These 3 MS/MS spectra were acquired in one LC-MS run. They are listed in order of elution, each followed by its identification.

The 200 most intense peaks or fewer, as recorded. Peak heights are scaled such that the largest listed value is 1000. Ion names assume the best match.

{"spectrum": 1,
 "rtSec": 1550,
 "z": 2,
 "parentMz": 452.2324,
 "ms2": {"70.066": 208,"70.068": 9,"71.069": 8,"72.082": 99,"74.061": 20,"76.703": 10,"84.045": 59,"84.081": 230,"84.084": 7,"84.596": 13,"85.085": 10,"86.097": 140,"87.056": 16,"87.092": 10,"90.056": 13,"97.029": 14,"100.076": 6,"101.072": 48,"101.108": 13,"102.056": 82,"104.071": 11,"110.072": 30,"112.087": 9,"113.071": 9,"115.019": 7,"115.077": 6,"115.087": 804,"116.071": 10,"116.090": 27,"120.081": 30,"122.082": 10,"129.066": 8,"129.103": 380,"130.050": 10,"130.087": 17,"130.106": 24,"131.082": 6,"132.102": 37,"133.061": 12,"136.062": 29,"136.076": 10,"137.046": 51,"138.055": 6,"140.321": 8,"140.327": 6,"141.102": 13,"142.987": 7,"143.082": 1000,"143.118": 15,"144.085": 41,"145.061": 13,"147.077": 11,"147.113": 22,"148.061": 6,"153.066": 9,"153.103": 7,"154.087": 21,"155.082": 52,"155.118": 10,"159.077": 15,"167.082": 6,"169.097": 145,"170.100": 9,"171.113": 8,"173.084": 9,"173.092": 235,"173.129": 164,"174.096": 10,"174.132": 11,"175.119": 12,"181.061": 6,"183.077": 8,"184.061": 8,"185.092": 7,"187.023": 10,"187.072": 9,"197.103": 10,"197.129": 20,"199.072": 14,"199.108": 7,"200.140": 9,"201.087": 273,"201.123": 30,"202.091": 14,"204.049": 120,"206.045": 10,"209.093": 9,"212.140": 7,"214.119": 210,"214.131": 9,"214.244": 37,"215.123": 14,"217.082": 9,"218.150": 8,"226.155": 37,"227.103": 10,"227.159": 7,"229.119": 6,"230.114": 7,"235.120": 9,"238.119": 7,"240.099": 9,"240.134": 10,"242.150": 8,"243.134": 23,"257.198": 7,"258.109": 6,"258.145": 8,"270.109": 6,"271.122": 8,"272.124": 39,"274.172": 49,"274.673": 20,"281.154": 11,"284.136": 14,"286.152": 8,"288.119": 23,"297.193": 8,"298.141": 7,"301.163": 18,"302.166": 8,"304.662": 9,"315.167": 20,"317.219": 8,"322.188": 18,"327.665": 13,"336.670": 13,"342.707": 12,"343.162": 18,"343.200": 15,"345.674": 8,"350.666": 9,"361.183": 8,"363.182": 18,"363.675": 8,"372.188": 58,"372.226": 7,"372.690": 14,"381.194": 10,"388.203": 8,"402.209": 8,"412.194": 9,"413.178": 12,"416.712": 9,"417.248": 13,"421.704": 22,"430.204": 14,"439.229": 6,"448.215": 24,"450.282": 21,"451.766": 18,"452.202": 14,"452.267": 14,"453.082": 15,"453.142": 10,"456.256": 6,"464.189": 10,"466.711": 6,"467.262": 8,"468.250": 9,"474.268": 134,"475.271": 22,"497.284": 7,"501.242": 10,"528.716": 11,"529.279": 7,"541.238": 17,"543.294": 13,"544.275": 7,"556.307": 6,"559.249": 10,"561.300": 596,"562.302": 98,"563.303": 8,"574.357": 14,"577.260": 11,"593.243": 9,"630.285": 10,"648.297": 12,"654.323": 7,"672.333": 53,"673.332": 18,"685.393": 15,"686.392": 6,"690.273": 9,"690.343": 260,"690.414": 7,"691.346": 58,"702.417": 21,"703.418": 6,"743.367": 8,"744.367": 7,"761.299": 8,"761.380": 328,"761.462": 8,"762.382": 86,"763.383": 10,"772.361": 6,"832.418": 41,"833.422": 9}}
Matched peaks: 84.045 -> E-H2O immonium, 86.097 -> L/I immonium, 102.056 -> E immonium, 112.087 -> R-NH3 immonium, 115.087 -> a2, 116.090 -> a2 M+1, 132.102 -> y1, 143.082 -> b2, 144.085 -> b2 M+1, 145.061 -> int. SG, 173.092 -> int. AE-CO, 174.096 -> int. AE-CO M+1, 183.077 -> int. AE-H2O, 199.072 -> int. ES-H2O, 201.087 -> int. AE, 202.091 -> int. AE M+1, 214.119 -> b3, 214.131 -> int. GR, 215.123 -> b3 M+1, 217.082 -> int. ES, 243.134 -> y2-H2O, 270.109 -> int. AES-H2O, 272.124 -> int. AAE, 281.154 -> y5++, 286.152 -> int. RE, 288.119 -> int. AES, 301.163 -> int. SGR, 302.166 -> int. SGR M+1, 315.167 -> a4, 336.670 -> y6-H2O++, 343.162 -> b4, 345.674 -> y6++, 372.188 -> y7-H2O++, 372.690 -> y7-H2O++ M+1, 381.194 -> y7++, 416.712 -> y8++, 417.248 -> y3, 430.204 -> int. ESGR, 456.256 -> y4-H2O, 474.268 -> y4, 475.271 -> y4 M+1, 543.294 -> y5-H2O, 544.275 -> y5-NH3, 561.300 -> y5, 562.302 -> y5 M+1, 563.303 -> y5 M+2, 672.333 -> y6-H2O, 673.332 -> y6-H2O M+1, 690.343 -> y6, 691.346 -> y6 M+1, 743.367 -> y7-H2O, 744.367 -> a8, 761.380 -> y7, 762.382 -> y7 M+1, 763.383 -> y7 M+2, 772.361 -> b8, 832.418 -> y8, 833.422 -> y8 M+1
Leading candidate: AAAESGREL
Probability: 98%
Formula: C36H62N12O15
Calculated mass: 902.4458 Da

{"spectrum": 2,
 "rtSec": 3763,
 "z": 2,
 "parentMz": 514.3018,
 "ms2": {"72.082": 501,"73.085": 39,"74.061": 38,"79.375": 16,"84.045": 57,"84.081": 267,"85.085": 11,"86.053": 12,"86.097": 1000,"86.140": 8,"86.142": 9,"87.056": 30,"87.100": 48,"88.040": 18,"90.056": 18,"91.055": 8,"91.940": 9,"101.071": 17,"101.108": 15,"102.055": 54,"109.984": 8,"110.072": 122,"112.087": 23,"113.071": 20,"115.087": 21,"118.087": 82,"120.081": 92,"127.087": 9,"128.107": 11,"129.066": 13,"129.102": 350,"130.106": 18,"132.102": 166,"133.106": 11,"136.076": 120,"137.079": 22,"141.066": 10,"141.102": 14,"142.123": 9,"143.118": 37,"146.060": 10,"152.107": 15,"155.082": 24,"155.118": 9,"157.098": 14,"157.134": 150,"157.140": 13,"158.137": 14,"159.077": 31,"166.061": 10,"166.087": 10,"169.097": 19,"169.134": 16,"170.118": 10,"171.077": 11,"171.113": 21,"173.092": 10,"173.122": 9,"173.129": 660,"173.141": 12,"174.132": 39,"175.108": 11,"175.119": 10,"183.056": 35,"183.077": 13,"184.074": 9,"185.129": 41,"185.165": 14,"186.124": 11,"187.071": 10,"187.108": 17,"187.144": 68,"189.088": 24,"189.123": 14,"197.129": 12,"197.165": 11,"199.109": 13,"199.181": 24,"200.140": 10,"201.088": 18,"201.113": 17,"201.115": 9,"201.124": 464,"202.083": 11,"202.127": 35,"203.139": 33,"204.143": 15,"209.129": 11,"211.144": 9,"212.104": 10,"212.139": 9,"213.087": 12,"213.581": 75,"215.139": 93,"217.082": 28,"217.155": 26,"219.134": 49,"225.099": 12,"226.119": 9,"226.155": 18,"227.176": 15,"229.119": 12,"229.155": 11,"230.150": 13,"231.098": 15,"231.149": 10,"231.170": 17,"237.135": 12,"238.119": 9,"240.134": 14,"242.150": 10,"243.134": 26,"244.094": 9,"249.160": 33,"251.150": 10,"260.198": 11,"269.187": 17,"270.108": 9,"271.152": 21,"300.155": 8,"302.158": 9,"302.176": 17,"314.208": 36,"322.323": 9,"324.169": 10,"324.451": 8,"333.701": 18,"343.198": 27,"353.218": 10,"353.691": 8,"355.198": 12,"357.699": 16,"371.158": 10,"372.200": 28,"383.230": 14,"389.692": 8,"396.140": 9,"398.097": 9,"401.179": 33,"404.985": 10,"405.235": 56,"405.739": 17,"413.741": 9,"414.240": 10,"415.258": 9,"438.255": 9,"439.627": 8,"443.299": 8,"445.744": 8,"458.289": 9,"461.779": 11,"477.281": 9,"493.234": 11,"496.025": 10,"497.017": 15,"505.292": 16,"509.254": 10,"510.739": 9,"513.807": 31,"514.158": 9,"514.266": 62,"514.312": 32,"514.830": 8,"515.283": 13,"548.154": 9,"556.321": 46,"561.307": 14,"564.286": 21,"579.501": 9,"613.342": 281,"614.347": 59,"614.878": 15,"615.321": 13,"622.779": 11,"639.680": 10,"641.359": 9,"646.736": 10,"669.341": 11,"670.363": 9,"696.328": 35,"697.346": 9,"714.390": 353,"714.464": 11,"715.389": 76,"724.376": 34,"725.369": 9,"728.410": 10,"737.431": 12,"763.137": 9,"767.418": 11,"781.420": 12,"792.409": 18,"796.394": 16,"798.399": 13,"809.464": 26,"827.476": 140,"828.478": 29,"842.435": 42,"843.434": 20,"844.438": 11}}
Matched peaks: 72.082 -> V immonium, 73.085 -> V immonium M+1, 74.061 -> T immonium, 86.097 -> L/I immonium, 101.071 -> int. AG-CO, 112.087 -> R-NH3 immonium, 118.087 -> y1, 129.066 -> int. AG, 141.066 -> int. TG-H2O, 141.102 -> int. PA-CO, 157.098 -> y2-H2O, 159.077 -> int. TG, 169.097 -> int. PA, 173.129 -> a2, 174.132 -> a2 M+1, 175.108 -> y2, 187.144 -> int. LT-CO, 197.129 -> int. LT-H2O, 199.181 -> int. LL-CO, 201.124 -> b2, 202.127 -> b2 M+1, 215.139 -> int. LT, 226.119 -> int. PAG, 227.176 -> int. LL, 271.152 -> int. GGR, 314.208 -> b3, 343.198 -> y4, 357.699 -> y8++, 372.200 -> int. TGGR, 405.235 -> y9-H2O++, 405.739 -> y9-H2O++ M+1, 414.240 -> y9++, 415.258 -> b4, 461.779 -> y10-H2O++, 505.292 -> prec-H2O++, 556.321 -> y6, 613.342 -> y7, 614.347 -> y7 M+1, 714.390 -> y8, 715.389 -> y8 M+1, 809.464 -> y9-H2O, 827.476 -> y9, 828.478 -> y9 M+1
Leading candidate: SLLTGGRPAGV
Probability: 90%
Formula: C44H78N14O14
Calculated mass: 1026.5822 Da

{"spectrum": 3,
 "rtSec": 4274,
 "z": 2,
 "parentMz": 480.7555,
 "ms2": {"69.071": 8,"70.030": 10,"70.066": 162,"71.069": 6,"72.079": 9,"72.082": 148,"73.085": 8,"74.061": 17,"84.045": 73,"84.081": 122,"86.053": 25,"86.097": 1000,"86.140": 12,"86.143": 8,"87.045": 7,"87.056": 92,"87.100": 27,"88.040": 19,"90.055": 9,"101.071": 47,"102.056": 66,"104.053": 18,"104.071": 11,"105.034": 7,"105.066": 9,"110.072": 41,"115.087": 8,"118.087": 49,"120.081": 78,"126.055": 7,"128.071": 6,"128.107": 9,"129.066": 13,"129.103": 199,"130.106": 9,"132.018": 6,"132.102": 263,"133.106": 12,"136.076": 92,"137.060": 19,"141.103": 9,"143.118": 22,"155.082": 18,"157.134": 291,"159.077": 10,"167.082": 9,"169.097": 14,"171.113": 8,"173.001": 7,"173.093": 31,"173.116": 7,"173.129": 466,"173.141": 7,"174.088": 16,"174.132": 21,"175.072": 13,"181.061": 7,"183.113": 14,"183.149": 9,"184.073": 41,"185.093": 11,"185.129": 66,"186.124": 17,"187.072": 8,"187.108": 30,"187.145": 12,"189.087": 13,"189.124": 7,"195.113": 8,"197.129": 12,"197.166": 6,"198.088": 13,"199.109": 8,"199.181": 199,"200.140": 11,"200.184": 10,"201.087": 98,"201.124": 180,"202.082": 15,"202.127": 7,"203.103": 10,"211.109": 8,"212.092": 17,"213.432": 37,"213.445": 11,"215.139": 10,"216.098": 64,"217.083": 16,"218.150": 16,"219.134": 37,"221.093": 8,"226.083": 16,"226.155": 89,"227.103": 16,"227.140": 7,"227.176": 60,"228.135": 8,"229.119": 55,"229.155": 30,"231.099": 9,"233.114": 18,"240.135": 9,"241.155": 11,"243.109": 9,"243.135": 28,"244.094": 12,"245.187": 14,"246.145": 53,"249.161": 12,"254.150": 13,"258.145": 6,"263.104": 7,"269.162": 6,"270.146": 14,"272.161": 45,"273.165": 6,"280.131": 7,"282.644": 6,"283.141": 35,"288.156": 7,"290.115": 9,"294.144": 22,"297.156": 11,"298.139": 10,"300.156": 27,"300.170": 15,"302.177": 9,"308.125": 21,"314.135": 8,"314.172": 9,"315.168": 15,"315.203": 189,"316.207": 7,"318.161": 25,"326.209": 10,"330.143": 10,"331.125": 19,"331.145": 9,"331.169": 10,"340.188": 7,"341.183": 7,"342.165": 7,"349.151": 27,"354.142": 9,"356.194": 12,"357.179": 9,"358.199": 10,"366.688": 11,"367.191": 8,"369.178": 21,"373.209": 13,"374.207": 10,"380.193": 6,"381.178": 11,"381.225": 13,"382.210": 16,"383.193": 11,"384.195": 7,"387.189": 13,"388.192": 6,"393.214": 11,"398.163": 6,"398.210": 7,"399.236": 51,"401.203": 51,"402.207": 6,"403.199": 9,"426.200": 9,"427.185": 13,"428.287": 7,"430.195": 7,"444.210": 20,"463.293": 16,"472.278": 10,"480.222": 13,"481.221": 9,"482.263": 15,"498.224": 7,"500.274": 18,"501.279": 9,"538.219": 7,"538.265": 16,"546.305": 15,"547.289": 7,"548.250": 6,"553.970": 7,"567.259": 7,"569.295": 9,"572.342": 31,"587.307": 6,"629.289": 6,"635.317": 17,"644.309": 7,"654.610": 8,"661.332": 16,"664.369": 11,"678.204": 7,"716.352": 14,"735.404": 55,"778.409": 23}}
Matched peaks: 72.082 -> V immonium, 73.085 -> V immonium M+1, 84.045 -> E-H2O immonium, 86.097 -> L/I immonium, 87.056 -> N immonium, 101.071 -> Q immonium, 102.056 -> E immonium, 132.102 -> y1, 133.106 -> y1 M+1, 157.134 -> int. IA-CO, 169.097 -> int. VS-H2O, 173.093 -> int. AE-CO, 173.129 -> a2, 174.132 -> a2 M+1, 183.113 -> b2-H2O, 185.129 -> int. IA, 187.108 -> int. VS, 198.088 -> int. SQ-H2O, 201.087 -> int. AE, 201.124 -> b2, 202.127 -> b2 M+1, 216.098 -> int. SQ, 228.135 -> y2-H2O, 229.119 -> y2-NH3, 243.109 -> int. QN, 246.145 -> y2, 254.150 -> b3-H2O, 272.161 -> b3, 273.165 -> b3 M+1, 297.156 -> int. VSQ-H2O, 300.156 -> int. AEV, 314.172 -> int. IAE, 315.168 -> int. VSQ, 330.143 -> int. SQN, 356.194 -> y3-H2O, 357.179 -> y3-NH3, 373.209 -> a4, 374.207 -> y3, 383.193 -> b4-H2O, 387.189 -> int. AEVS, 388.192 -> int. AEVS M+1, 401.203 -> b4, 402.207 -> b4 M+1, 444.210 -> y4-NH3, 472.278 -> a5, 500.274 -> b5, 501.279 -> b5 M+1, 569.295 -> b6-H2O, 587.307 -> b6
Leading candidate: SIAEVSQNL
Probability: 95%
Formula: C40H69N11O16
Calculated mass: 959.4924 Da

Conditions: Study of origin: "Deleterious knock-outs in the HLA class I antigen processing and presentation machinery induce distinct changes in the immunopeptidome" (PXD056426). Origin (species): Homo sapiens. Experimental condition: strain: HAP1; material: cultured cells; extract: HLA class I immunopeptides (W6/32 immunoprecipitation). No protease was added before measurement. Data were collected with HCD fragmentation on Q Exactive HF.